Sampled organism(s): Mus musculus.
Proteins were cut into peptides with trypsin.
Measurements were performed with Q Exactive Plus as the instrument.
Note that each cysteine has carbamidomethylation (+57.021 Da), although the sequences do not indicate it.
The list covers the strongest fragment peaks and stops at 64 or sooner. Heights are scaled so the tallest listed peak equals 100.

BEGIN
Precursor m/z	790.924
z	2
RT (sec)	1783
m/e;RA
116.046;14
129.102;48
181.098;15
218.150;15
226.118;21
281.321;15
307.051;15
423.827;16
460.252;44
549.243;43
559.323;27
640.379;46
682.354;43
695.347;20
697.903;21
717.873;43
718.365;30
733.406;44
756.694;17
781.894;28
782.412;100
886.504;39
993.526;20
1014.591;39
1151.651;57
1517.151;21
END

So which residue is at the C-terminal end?
The residue is lysine (K).

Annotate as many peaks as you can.
y1-H2O	129.102
y2	218.150
y4	460.252
b5-H2O	549.243
y5	559.323
y11++	640.379
b12++	682.354
b6	695.347
y12++	697.903
b13++	717.873
y13++	733.406
prec-NH3++	782.412
y8	886.504
y9	1014.591
y10	1151.651

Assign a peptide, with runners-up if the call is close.
N[Deamidated]ADKHKDVIVNQAK
How sure: 99%